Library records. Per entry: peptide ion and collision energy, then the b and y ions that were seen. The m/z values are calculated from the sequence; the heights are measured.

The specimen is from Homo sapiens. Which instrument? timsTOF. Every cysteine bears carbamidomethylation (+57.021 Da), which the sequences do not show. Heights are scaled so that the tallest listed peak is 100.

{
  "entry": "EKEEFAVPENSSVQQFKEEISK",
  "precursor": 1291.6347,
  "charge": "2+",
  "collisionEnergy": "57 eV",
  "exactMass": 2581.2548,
  "peaks": [[387.187, 46, "b3"], [476.271, 52, "y4"], [516.230, 39, "b4"], [605.314, 52, "y5"], [734.336, 32, "b6"], [833.404, 24, "b7"], [880.477, 100, "y7"], [1136.595, 27, "y9"]]
}

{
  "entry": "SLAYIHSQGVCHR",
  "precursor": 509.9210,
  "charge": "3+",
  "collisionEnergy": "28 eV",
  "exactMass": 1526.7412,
  "peaks": [[236.608, 25, "y3(2+)"], [472.209, 5, "y3"], [490.728, 52, "y8(2+)"], [547.270, 50, "y9(2+)"], [571.277, 15, "y4"], [628.298, 51, "y5"], [628.801, 50, "y10(2+)"], [664.320, 48, "y11(2+)"], [756.357, 62, "y6"], [772.399, 23, "b7"], [843.389, 100, "y7"], [980.448, 51, "y8"], [1093.532, 20, "y9"]]
}

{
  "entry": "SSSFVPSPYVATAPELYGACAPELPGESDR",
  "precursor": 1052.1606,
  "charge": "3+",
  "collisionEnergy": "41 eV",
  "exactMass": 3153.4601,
  "peaks": [[882.399, 58, "y16(2+)"], [999.474, 48, "y9"], [1051.510, 100, "b10"], [1052.486, 25, "y20(2+)"], [1301.579, 63, "y12"]]
}

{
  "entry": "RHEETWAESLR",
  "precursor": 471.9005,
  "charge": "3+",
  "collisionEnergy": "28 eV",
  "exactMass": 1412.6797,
  "peaks": [[294.167, 54, "b2"], [375.235, 100, "y3"], [420.193, 51, "b6(2+)"], [504.278, 29, "y4"], [520.233, 19, "b8(2+)"], [552.253, 70, "b4"], [575.315, 51, "y5"], [629.297, 29, "y10(2+)"], [653.300, 44, "b5"], [761.394, 36, "y6"], [839.379, 33, "b6"], [862.442, 34, "y7"], [910.417, 42, "b7"]]
}